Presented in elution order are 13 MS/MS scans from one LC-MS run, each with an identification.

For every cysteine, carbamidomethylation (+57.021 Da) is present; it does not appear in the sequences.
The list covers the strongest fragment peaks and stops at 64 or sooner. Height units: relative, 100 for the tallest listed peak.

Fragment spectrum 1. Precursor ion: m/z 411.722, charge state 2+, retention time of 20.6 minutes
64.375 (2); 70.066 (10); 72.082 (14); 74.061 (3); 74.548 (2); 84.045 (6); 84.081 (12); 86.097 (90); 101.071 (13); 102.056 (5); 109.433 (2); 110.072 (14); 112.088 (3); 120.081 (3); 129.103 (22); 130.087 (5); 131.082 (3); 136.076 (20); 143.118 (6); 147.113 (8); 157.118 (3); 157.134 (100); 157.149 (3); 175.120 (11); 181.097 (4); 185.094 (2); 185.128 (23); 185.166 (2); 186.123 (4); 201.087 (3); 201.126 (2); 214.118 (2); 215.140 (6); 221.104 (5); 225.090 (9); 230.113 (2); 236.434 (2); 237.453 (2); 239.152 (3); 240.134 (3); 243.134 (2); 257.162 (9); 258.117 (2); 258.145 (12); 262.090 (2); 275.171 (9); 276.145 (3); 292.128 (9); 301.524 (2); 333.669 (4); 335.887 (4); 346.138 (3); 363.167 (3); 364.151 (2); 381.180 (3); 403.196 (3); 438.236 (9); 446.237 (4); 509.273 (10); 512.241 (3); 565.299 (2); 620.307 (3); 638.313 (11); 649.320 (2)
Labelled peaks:
y1 +K	147.113
y2 +Q	275.171
y3 +Y	438.236
y4 +A	509.273
y5 +E	638.313
b2 +AL	185.128
y1-H2O	129.103
y1-NH3	130.087
y2-H2O	257.162
y2-NH3	258.145
y5-H2O	620.307
a2	157.134
EA internal	201.087
LE-CO internal	215.140
LE internal	243.134
YQ internal	292.128
EAY-H2O internal	346.138
AYQ internal	363.167
EAY internal	364.151
immonium E-H2O	84.045
immonium K-NH3	84.081
immonium L/I	86.097
immonium Q	101.071
immonium E	102.056
immonium Y	136.076
Assignment: ALEAYQK
Conf.: 0.99
Cleavages seen: 5 of 6 | From protein: 23S rRNA (Guanosine(2251)-2'-O)-methyltransferase RlmB (rlmB, A0ABY6IAR7) | Residues: 232-238 | Protein's organism: Streptomyces peucetius

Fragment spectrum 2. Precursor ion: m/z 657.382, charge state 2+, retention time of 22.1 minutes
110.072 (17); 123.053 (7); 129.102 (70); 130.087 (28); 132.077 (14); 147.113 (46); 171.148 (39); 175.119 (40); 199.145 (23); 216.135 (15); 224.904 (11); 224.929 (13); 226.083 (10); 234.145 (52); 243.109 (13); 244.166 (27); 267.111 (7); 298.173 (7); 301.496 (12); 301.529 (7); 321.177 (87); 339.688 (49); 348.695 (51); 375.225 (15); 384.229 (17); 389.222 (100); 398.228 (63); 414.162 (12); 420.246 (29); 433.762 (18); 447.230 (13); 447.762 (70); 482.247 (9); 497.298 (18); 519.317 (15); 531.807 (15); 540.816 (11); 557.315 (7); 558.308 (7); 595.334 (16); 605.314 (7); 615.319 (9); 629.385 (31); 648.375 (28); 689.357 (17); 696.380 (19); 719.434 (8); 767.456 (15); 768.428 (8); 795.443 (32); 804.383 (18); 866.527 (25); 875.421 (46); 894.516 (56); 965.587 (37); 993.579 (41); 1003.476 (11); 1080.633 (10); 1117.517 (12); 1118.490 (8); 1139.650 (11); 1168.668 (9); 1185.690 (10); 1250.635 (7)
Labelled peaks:
y1 +K	147.113
y2 +S	234.145
y3 +S	321.177
y4 +V	420.246
y5 +V	519.317
y7 +TV	719.434
b4	482.247
b5 +I	595.334
b6 +T	696.380
b6 2+	348.695
b7 +V	795.443
b7 2+	398.228
b8 +V	894.516
b8 2+	447.762
b9 +V	993.579
b9 2+	497.298
b10 +S	1080.633
b10 2+	540.816
y1-H2O	129.102
y1-NH3	130.087
y2-H2O	216.135
y11-H2O	1139.650
b6-H2O 2+	339.688
b7-H2O 2+	389.222
b10-H2O 2+	531.807
a7	767.456
a8	866.527
a9	965.587
p-H2O 2+	648.375
immonium H	110.072
Assignment: RTSHITVVVSSK
Conf.: 0.99
Cleavages seen: 8 of 11 | From protein: Large ribosomal subunit protein uL22 (rplV, A0ABY6IHZ5) | Residues: 100-111 | Protein's organism: Streptomyces peucetius
Probable co-eluting peptide: VVNQADNSELAR (2+, m/z 658.34): y1 175.119, b2 199.145, y6 689.357, y7 804.383, y8 875.421, y9 1003.476

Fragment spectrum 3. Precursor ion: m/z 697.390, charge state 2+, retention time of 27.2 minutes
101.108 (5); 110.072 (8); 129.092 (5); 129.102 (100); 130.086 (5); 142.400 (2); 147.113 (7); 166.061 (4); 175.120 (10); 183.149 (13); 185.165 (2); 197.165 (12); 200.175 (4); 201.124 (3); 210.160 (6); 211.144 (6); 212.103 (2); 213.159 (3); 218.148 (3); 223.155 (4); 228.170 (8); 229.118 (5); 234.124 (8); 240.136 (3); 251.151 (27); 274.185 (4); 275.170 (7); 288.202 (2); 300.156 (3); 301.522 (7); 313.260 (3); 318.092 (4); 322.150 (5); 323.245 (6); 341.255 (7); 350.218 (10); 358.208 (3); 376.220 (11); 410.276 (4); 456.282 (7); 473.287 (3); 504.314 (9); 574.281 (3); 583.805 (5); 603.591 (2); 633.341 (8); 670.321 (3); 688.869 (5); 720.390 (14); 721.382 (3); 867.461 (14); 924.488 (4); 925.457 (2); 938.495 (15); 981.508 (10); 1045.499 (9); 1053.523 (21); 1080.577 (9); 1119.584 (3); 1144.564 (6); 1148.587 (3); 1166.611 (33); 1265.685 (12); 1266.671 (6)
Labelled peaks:
y1 +K	147.113
y2 +A	218.148
y3 +G	275.170
y4 +T	376.220
y5 +K	504.314
y7 +SE	720.390
y8 +F	867.461
y9 +A	938.495
y10 +D	1053.523
y11 +L	1166.611
y11 2+	583.805
y12 +V	1265.685
y12 2+	633.341
b2 +KV	228.170
b3 +L	341.255
b4 +D	456.282
y1-H2O	129.102
y1-NH3	130.086
y2-NH3	201.124
y4-H2O	358.208
y11-H2O	1148.587
b2-H2O	210.160
b2-NH3	211.144
b3-H2O	323.245
a1	101.108
a2	200.175
a3	313.260
p-NH3 2+	688.869
VL-CO internal	185.165
VL internal	213.159
LD internal	229.118
LDA internal	300.156
Assignment: KVLDAFSEKTGAK
Conf.: 0.99
Cleavages seen: 11 of 12 | From protein: ABC transporter substrate-binding protein (OGH68_29310, A0ABY6IDS2) | Residues: 62-74 | Protein's organism: Streptomyces peucetius

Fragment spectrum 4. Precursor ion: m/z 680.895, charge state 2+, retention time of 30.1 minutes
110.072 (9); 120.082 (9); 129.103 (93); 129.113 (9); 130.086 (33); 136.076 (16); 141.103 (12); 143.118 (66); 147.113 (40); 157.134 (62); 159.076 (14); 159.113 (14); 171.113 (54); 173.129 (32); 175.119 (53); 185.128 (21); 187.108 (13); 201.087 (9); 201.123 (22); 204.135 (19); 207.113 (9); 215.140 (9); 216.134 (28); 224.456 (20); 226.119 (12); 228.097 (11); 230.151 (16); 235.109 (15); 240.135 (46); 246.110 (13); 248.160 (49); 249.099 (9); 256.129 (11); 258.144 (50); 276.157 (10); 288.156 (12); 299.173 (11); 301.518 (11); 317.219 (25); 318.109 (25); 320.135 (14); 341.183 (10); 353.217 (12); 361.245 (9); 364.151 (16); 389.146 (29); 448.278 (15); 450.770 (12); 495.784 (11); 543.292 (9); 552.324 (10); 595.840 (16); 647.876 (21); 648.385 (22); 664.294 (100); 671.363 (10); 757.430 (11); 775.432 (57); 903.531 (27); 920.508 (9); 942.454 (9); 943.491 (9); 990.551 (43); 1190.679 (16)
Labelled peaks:
y1 +K	147.113
y2 +T	248.160
y3 +L	361.245
y4 +S	448.278
y8	775.432
y9 +K	903.531
y10 +S	990.551
y10 2+	495.784
y11 2+ +L	552.324
y12 +S	1190.679
y12 2+	595.840
b2 +AV	171.113
b3 +S	258.144
y1-H2O	129.103
y1-NH3	130.086
y8-H2O	757.430
b3-H2O	240.135
b4-H2O	353.217
a2	143.118
a3	230.151
SLS internal	288.156
Assignment: AVSLSKGGNVSLTK
Conf.: 0.99
Cleavages seen: 9 of 13 | From protein: TerD family protein (OGH68_16525, A0ABY6IAE5) | Residues: 2-15 | Protein's organism: Streptomyces peucetius

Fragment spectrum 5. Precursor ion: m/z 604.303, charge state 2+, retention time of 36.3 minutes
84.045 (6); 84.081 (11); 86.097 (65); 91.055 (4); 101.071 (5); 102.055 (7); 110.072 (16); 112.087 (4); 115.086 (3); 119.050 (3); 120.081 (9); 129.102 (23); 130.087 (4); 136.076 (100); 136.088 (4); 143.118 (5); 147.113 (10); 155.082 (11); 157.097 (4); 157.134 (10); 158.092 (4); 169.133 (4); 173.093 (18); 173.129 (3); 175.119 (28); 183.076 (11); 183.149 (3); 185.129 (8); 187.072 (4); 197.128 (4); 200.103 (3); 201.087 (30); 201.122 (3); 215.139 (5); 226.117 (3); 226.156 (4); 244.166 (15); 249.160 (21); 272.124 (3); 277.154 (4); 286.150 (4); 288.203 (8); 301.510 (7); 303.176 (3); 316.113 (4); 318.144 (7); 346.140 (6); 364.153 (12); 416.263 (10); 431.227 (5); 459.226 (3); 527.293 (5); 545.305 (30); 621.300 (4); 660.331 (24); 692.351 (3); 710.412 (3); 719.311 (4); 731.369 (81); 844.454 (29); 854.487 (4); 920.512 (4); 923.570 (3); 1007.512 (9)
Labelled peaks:
y1 +R	175.119
y2 +Q	303.176
y3 +L	416.263
y4 +E	545.305
y5 +D	660.331
y6 +A	731.369
y7 +I	844.454
y8 +Y	1007.512
b2 +EA	201.087
b3 +Y	364.153
y1-NH3	158.092
y2-NH3	286.150
y4-H2O	527.293
b2-H2O	183.076
b3-H2O	346.140
b4-H2O	459.226
a1	102.055
a2	173.093
IA-CO internal	157.134
IA internal	185.129
AD internal	187.072
YI-CO internal	249.160
YI internal	277.154
ADE internal	316.113
immonium E-H2O	84.045
immonium L/I	86.097
immonium Q	101.071
immonium R-NH3	112.087
immonium Y	136.076
Assignment: EAYIADELQR
Conf.: 0.99
Cleavages seen: 8 of 9 | From protein: SpoIIE family protein phosphatase (OGH68_23625, A0ABY6IDY9) | Residues: 265-274 | Protein's organism: Streptomyces peucetius

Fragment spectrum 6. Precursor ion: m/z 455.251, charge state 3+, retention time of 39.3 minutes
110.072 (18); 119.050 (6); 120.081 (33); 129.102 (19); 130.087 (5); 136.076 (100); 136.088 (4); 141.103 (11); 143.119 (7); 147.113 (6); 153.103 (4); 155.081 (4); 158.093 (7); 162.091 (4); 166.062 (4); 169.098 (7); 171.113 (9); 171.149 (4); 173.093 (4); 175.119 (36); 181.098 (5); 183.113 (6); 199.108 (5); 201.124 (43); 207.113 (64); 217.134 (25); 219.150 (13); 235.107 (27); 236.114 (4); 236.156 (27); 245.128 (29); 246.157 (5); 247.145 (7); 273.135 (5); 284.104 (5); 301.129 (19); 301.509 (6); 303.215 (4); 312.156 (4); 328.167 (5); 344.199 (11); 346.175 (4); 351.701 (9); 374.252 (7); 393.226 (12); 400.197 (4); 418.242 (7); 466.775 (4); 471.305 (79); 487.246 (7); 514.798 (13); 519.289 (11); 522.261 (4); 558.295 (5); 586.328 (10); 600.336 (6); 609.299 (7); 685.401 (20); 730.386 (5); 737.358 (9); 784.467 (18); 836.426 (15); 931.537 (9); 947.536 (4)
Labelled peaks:
y1 +R	175.119
y2 +K	303.215
y3 +A	374.252
y4 +P	471.305
y4 2+	236.156
y5 +D	586.328
y6 +V	685.401
y7 +V	784.467
y8 +F	931.537
y9 2+ +P	514.798
b2 +YA	235.107
y1-NH3	158.093
a2	207.113
PA-CO internal	141.103
AT-H2O internal	155.081
PA internal	169.098
TP-CO internal	171.113
AT internal	173.093
TP-H2O internal	181.098
TP internal	199.108
PF-CO internal	217.134
FV-CO internal	219.150
PF internal	245.128
FV internal	247.145
VDP internal	312.156
TPF-H2O internal	328.167
PFV internal	344.199
TPF internal	346.175
PFVVD internal	558.295
immonium F	120.081
immonium Y	136.076
Assignment: YATPFVVDPAKR
Conf.: 0.99
Cleavages seen: 10 of 11 | From protein: Phosphoserine aminotransferase (serC, A0ABY6I9B9) | Residues: 293-304 | Protein's organism: Streptomyces peucetius
Probable co-eluting peptide: DLYHVQSEFAR (3+, m/z 455.56): y2 246.157, y3 393.226, y5 609.299, y6 737.358, y7 836.426

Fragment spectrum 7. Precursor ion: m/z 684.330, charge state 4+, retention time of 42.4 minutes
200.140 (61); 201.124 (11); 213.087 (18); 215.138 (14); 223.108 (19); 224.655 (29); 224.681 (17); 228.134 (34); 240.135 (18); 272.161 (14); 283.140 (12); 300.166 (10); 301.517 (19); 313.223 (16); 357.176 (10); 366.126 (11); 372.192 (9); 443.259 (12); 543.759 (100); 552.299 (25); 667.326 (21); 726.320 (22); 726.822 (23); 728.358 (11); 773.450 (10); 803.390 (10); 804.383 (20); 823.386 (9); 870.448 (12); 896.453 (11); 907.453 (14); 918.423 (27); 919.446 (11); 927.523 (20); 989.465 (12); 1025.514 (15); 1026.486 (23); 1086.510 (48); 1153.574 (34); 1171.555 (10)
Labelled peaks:
y4	552.299
y5 +D	667.326
y6 +H	804.383
y7 +N	918.423
y8 +A	989.465
y9 +P	1086.510
y9 2+	543.759
y12 2+ +SYD	726.320
b3 +IGG	228.134
a3	200.140
IS internal	201.124
DP internal	213.087
PAN internal	283.140
GGIE internal	357.176
y12 2+ iso1	726.822
Assignment: IGGIEKQDGTGNISYDPANHDFMVR
Conf.: 0.90
Cleavages seen: 8 of 24 | From protein: 2-oxoacid:acceptor oxidoreductase subunit alpha (OGH68_21405, A0ABY6I9T6) | Residues: 501-525 | Protein's organism: Streptomyces peucetius

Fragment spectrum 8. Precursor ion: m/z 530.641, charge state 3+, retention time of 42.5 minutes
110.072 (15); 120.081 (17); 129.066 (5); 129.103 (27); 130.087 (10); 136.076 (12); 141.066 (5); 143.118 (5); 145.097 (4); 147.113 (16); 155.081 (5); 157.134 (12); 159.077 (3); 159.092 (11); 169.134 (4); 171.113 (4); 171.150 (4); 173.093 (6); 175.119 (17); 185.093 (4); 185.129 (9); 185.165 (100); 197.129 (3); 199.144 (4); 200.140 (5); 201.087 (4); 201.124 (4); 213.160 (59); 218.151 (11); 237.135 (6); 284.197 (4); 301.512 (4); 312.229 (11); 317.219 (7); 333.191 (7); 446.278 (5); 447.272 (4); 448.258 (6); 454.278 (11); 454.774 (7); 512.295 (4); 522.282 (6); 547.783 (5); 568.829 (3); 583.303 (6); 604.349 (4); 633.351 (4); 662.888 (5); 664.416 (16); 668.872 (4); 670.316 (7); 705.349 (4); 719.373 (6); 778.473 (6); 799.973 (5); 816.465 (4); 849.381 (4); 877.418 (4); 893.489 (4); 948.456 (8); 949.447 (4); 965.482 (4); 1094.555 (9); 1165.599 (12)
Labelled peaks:
y1 +K	147.113
y2 +A	218.151
y3 +V	317.219
y4 +H	454.278
y6 +PL	664.416
y8 +DN	893.489
y11 +GGS	1094.555
y11 2+	547.783
y12 +A	1165.599
y12 2+	583.303
b2 +LV	213.160
b3 +V	312.229
y1-H2O	129.103
y1-NH3	130.087
y2-H2O	200.140
y2-NH3	201.124
a2	185.165
AG internal	129.066
VA-CO internal	143.118
IA-CO internal	157.134
VA internal	171.113
VV-CO internal	171.150
IA internal	185.129
VV internal	199.144
HV internal	237.135
VIA internal	284.197
PLHV internal	447.272
immonium H	110.072
Assignment: LVVIAGGSDNPLHVAK
Conf.: 0.99
Cleavages seen: 10 of 15

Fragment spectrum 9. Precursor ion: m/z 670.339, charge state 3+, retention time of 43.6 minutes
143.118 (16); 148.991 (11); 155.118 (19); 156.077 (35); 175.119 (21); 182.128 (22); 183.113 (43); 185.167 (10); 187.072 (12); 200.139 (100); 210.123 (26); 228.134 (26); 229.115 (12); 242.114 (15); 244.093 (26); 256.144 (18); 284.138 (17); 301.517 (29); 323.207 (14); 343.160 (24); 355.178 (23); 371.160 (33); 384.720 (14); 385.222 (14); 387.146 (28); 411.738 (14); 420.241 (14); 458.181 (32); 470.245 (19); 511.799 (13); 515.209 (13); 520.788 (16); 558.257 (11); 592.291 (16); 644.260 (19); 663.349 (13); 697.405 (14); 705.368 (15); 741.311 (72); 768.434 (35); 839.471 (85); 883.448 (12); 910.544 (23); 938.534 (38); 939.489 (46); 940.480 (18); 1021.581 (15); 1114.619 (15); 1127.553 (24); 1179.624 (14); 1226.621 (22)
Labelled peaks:
y1 +H	156.077
y3 +CA	387.146
y4 +A	458.181
y5 +W	644.260
y6 +P	741.311
y6 2+	371.160
b6	697.405
b7 +A	768.434
b7 2+	384.720
b8 +A	839.471
b8 2+	420.241
b9 +V	938.534
b10-H2O	1021.581
a9	910.544
APW internal	355.178
LRD internal	385.222
PWAC internal	515.209
Assignment: LLRDQAAAVTASAPWACAH
Conf.: 0.99
Cleavages seen: 9 of 18

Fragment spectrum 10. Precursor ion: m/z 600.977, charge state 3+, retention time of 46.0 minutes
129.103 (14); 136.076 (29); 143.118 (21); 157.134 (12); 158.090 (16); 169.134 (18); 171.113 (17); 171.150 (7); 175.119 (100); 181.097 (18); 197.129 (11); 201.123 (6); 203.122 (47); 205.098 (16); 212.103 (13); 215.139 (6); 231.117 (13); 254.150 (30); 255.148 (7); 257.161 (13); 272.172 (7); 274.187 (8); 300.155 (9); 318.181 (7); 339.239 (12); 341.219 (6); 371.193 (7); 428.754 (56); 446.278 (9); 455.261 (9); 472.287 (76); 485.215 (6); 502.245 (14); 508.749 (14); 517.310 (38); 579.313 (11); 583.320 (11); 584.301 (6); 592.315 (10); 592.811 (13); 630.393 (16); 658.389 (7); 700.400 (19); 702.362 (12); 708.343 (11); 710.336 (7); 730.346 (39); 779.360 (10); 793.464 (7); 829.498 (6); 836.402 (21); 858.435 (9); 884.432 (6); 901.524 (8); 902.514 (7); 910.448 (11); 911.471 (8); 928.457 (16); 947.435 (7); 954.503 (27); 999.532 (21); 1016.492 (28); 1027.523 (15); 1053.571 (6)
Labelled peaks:
y1 +R	175.119
y2 +V	274.187
y4 +TA	446.278
y5 +A	517.310
y6 +I	630.393
y7 +Y	793.464
b4 2+	205.098
b7 +GML	710.336
y1-NH3	158.090
y2-NH3	257.161
b8-H2O	779.360
immonium Y	136.076
Assignment: VDGHGMLSPNYIATAVR
Conf.: 0.99
Cleavages seen: 8 of 16 | From protein: Glycosyltransferase family 2 protein (OGH68_13860, A0ABY6I9D7) | Residues: 92-108 | Protein's organism: Streptomyces peucetius

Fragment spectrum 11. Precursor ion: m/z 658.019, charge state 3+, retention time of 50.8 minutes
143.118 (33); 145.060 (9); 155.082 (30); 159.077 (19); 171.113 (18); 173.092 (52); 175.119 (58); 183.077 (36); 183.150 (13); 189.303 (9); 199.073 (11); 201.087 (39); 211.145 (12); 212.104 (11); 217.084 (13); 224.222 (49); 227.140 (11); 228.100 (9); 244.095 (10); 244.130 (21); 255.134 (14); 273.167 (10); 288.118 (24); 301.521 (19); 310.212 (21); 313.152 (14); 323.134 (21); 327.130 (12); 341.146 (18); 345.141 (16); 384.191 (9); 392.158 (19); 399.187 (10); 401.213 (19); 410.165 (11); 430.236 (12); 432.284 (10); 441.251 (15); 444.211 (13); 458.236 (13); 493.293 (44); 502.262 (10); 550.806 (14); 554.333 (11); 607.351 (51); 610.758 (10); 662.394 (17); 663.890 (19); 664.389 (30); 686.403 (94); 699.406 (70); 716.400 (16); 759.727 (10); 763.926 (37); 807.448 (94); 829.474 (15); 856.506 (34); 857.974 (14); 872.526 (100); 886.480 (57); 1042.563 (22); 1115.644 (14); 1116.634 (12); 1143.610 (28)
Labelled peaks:
y1 +R	175.119
y3 +PE	401.213
y4 +T	502.262
y6 +TL	716.400
y7 +L	829.474
y8 2+ +R	493.293
y9 2+ +D	550.806
y10 2+ +I	607.351
y11 2+ +I	663.890
y12 2+ +A	699.406
y13 2+ +E	763.926
y14 2+ +S	807.448
y15 2+ +T	857.974
y16 2+ +G	886.480
b2 +EA	201.087
y3-NH3	384.191
b2-H2O	183.077
b4-H2O	341.146
a2	173.092
GT internal	159.077
SE-H2O internal	199.073
SE internal	217.084
SEA internal	288.118
y11 2+ iso1	664.389
Assignment: EAGTSEAIIDRLTLTPER
Conf.: 0.99
Cleavages seen: 14 of 17 | From protein: Gamma-glutamyl phosphate reductase (proA, A0ABY6I536) | Residues: 69-86 | Protein's organism: Streptomyces peucetius

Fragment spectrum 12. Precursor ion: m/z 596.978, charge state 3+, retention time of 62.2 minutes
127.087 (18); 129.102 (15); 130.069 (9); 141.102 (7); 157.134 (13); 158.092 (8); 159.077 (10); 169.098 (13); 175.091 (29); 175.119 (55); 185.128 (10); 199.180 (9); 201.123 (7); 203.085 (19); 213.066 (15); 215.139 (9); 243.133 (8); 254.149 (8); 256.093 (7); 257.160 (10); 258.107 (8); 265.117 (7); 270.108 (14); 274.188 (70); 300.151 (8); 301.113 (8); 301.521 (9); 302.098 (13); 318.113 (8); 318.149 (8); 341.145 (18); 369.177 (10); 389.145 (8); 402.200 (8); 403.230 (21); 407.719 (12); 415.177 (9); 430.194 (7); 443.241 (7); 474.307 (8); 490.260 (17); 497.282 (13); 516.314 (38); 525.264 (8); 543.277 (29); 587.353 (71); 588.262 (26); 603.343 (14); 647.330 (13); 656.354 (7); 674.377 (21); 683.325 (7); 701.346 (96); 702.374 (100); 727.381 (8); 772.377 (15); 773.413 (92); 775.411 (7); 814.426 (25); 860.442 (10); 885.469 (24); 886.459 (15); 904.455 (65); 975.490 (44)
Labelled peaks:
y1 +R	175.119
y2 +V	274.188
y3 +E	403.230
y4 +L	516.314
y5 +A	587.353
y6 +D	702.374
y7 +A	773.413
y8 +M	904.455
y9 +A	975.490
b2 +SA	159.077
b4 +KD	402.200
b6 +DA	588.262
b7 +L	701.346
b8 +L	814.426
b8 2+	407.719
b9 +A	885.469
b9 2+	443.241
y1-NH3	158.092
y2-NH3	257.160
AL-CO internal	157.134
AM-CO internal	175.091
AL internal	185.128
AM internal	203.085
LE-CO internal	215.139
LE internal	243.133
ADA internal	258.107
DDA internal	302.098
MAD internal	318.113
AKDD internal	430.194
Assignment: SAKDDALLAMADALEVR
Conf.: 0.99
Cleavages seen: 13 of 16 | From protein: Gamma-glutamyl phosphate reductase (proA, A0ABY6I536) | Residues: 36-52 | Protein's organism: Streptomyces peucetius

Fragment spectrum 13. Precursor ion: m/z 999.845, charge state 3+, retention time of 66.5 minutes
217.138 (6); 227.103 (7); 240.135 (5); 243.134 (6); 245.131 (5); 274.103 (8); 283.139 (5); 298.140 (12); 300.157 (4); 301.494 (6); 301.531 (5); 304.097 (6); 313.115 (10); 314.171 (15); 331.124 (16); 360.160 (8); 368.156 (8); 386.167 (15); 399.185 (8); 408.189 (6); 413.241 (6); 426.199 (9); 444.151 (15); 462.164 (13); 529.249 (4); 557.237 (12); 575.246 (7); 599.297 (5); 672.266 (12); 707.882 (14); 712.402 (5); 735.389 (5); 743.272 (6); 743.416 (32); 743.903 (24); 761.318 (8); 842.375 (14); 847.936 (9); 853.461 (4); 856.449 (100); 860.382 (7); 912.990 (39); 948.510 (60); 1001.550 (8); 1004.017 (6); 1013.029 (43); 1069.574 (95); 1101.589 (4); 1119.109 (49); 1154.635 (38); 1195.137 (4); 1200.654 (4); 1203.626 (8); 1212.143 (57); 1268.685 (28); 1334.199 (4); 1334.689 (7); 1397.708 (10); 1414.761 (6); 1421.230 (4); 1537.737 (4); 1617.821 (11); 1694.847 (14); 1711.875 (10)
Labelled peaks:
y14	1414.761
y14 2+	707.882
y17 +PEA	1711.875
y17 2+	856.449
y18 2+ +L	912.990
y19 2+ +A	948.510
y20 2+ +E	1013.029
y21 2+ +L	1069.574
y22 2+ +V	1119.109
y23 2+ +A	1154.635
y24 2+ +D	1212.143
y25 2+ +L	1268.685
y26 2+ +M	1334.199
b4	331.124
b5 +M	462.164
b6 +L	575.246
b8 +DA	761.318
b9 +V	860.382
y9-NH3	853.461
y11-NH3	1101.589
y17-NH3	1694.847
y17-NH3 2+	847.936
y20-H2O 2+	1004.017
y24-NH3 2+	1203.626
b4-H2O	313.115
b5-H2O	444.151
b6-H2O	557.237
b7-H2O	672.266
b9-H2O	842.375
ML-CO internal	217.138
PE internal	227.103
APA internal	240.135
LE internal	243.134
ML internal	245.131
TGD internal	274.103
PEA internal	298.140
LDA internal	300.157
GDM internal	304.097
LEA internal	314.171
DML internal	360.160
AVLE internal	413.241
Assignment: GTGDMLDAVLEALPEAPAQTFGTAVGGPRR
Conf.: 0.90
Cleavages seen: 11 of 29

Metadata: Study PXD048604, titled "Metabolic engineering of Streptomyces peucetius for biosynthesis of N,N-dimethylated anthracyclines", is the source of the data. Organism(s): Streptomyces peucetius subsp. caesius. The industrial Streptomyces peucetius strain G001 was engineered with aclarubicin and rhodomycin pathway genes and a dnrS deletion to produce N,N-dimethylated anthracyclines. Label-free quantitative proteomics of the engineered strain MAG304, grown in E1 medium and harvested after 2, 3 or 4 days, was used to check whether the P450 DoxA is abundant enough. Digested with trypsin. Run on Q Exactive HF, fragmented with HCD.